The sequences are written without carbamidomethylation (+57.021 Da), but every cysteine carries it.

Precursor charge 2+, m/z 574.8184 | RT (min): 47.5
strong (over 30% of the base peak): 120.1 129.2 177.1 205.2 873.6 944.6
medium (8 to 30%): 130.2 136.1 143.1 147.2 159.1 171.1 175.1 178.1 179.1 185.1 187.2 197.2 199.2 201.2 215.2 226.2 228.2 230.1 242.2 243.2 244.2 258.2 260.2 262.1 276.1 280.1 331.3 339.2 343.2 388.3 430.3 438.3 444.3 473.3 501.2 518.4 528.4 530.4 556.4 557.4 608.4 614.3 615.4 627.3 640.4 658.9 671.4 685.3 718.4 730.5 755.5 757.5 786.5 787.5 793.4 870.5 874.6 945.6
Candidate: GFASDNIIALK
P(correct): 99%
Modifications: none
Calculated monoisotopic mass: 1147.6237 Da
Error: -1.3 ppm
Share of listed intensity explained: 51%
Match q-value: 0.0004
Source protein: Coatomer subunit delta (A0A913YVT0)
Location: 340-350
Stretches of unproven order: G1-F2
Explained peaks:
147.2  y1
260.2  y2
331.3  y3
444.3  y4
557.4  y5
671.4  y6
786.5  y7
873.6  y8
944.6  y9
205.2  b2
276.1  b3
129.2  y1-H2O
243.2  y2-NH3
187.2  b2-H2O
258.2  b3-H2O
177.1  a2
120.1  imm F
787.5  y7 isotope
874.6  y8 isotope
945.6  y9 isotope

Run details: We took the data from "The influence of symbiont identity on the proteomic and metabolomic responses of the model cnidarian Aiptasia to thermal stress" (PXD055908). The biological source of the sample is Exaiptasia diaphana. The sample: material: host tissue fraction (symbionts removed). enzyme=trypsin. MS instrument: Orbitrap Fusion Lumos | fragmentation: HCD. Fragment m/z values are accurate only to about 0.5.